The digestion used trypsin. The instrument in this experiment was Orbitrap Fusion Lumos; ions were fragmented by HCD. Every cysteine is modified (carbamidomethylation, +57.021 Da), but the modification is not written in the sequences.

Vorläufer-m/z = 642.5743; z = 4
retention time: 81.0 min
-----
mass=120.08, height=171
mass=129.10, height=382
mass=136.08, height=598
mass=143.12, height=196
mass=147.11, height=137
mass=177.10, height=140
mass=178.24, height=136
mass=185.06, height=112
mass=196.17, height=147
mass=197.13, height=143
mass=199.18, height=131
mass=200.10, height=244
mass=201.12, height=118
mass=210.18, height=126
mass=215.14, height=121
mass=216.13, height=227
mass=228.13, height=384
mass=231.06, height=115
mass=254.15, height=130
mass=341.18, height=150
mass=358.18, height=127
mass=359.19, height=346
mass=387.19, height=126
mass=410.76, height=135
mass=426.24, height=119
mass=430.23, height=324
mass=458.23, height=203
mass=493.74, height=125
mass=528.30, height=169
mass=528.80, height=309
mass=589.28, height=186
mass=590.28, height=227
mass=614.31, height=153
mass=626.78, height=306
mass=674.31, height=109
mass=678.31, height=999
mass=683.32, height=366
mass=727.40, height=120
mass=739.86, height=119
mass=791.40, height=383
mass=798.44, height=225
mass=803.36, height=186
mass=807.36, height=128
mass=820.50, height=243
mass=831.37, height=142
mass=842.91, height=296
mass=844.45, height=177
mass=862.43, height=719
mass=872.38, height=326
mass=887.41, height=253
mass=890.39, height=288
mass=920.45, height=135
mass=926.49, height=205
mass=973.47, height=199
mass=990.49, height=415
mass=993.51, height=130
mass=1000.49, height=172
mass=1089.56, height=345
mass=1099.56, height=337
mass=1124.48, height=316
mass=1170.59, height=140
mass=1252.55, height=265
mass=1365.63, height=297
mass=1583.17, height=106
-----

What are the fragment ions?
m/z 147.11: y1 +K
m/z 359.19: y3 +PD
m/z 430.23: y4 +A
m/z 678.31: y6 +TM(+15.99)
m/z 791.40: y7 +I
m/z 862.43: y8 +A
m/z 990.49: y9 +Q
m/z 1089.56: y10 +V
m/z 231.06: b2 +DD
m/z 803.36: b7
m/z 890.39: b8 +S
m/z 1124.48: b10 +YA
m/z 1252.55: b11 +Q
m/z 626.78: b11^2
m/z 1365.63: b12 +L
m/z 683.32: b12^2
m/z 739.86: b13^2 +I
m/z 129.10: y1-18
m/z 341.18: y3-18
m/z 614.31: y6-64
m/z 727.40: y7-64
m/z 798.44: y8-64
m/z 926.49: y9-64
m/z 973.47: y9-17
m/z 872.38: b8-18
m/z 674.31: b12-18^2
m/z 197.13: int(IT-18)
m/z 200.10: int(AQ)
m/z 215.14: int(IT)
m/z 216.13: int(SK)
m/z 228.13: int(VQ)
m/z 358.18: int(PPY)
m/z 136.08: Y immonium

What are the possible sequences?
DDSKPPYSYAQLIVQAITM(+15.99)APDK
Assignment confidence: confident
Also possible: none close

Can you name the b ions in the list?
b2, b7, b8, b10, b11, b12 and b13.

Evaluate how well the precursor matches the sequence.
Theoretical m/z = 642.5729, thus error = +2.2 ppm.

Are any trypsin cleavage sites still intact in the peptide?
There are none.

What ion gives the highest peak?
The signal at m/z 678.31 is annotated y6: the last 6 residues (TMAPDK), charge 1+.